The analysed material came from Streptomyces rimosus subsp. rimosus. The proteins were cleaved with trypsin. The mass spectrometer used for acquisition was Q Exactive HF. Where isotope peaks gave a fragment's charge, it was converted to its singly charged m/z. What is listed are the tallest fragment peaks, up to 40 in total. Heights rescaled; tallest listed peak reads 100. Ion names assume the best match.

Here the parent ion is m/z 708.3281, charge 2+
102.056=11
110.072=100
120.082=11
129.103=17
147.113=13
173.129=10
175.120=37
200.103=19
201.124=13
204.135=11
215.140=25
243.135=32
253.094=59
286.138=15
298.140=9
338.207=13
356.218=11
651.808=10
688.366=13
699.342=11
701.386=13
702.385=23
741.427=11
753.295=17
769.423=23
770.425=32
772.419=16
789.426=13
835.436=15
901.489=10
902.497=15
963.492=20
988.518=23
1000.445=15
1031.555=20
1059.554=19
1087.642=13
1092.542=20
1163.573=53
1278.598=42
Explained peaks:
y1+ 175.120
y6+ 688.366
y7+ 835.436
y8+ 963.492
y9+ 1092.542
y10+ 1163.573
y11+ 1278.598
b2+ 253.094
int EL-CO 215.140
int EL 243.135
immonium E 102.056
immonium H 110.072
immonium F 120.082
Shortlist:
* HDAEQFAAELER 99%
PTMs: none
Monoisotopic mass: 1414.6477 Da
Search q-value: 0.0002
Protein match: Peptidase M16 inactive domain protein (SRIMR7_10005, A0ABY3YWU7)
Location: 85-96
Precursor neutral mass: 1414.642 Da
Residues whose order the peaks leave open: A7-E11